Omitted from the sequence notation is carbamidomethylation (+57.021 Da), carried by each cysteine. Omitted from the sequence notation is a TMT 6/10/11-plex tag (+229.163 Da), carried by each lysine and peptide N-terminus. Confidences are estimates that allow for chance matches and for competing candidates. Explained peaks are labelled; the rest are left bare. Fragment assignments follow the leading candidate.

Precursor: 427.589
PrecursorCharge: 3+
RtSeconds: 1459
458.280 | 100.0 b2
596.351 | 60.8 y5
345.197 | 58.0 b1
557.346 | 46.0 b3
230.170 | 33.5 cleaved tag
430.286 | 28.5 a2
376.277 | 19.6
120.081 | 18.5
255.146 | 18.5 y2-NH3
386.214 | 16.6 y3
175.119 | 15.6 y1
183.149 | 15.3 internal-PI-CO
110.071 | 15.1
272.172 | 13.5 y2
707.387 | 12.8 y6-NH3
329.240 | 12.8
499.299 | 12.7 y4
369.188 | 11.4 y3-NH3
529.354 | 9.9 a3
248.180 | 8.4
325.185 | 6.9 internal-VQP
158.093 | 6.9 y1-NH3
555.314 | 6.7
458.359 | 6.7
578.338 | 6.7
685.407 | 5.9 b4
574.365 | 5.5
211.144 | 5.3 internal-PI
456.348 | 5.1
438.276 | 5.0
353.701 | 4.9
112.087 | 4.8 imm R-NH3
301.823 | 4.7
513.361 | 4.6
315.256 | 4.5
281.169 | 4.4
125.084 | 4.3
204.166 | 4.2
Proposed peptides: {"DLVQPINPR": "99%"}
Mods: only the fixed ones
Molecular formula: C54[13C]4H98N15[15N]O16
Theoretical neutral mass: 1279.7451 Da
Explained intensity: 77%
Bond coverage: 8 of 8
Taxon: Homo sapiens
Observed mass: 1279.745 Da
Stretches of unproven order: none

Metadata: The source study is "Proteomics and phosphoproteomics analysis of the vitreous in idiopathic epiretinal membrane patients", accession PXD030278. This one is from Homo sapiens. The protease here was trypsin. Spectra were recorded on Orbitrap Exploris 480 using HCD fragmentation.